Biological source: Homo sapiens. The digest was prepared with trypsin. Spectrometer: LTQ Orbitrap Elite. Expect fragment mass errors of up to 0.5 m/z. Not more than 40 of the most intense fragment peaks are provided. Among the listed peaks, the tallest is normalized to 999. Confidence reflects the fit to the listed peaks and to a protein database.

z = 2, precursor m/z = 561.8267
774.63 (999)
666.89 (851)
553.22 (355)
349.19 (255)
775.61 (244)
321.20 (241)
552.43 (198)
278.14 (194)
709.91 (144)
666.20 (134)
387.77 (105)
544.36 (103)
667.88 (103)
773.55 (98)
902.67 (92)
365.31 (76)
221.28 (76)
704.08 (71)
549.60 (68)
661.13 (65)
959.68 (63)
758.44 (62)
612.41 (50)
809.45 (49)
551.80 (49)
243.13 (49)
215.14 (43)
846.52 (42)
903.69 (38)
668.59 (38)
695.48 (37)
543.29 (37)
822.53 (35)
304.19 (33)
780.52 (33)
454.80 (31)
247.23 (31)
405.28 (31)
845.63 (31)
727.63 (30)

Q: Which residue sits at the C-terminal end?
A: The residue is lysine (K).

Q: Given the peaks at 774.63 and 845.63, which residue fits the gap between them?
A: The interval measures 71.00 and matches alanine (A), residue mass 71.04.

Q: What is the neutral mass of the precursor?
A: 1121.639 Da [(m/z − 1.00728) × 2].

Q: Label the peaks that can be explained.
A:
* 365.31 = y3
* 549.60 = y5
* 774.63 = y7
* 387.77 = y7^2
* 845.63 = y8
* 902.67 = y9
* 959.68 = y10
* 221.28 = b2
* 278.14 = b3
* 349.19 = b4
* 758.44 = b8
* 247.23 = y2-17
* 321.20 = a4
* 553.22 = precursor-18^2
* 775.61 = y7 M+1
* 903.69 = y9 M+1

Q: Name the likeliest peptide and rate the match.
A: YGGAPQALTLK(+4.03)
Confidence in the match: high, 99%

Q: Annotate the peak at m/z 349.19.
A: The peak at m/z 349.19 is the ion b4, which here means the first 4 residues (YGGA), charge 1+.

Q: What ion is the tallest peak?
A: mz=774.63; ion=y7; description=the last 7 residues (PQALTLK), charge 1+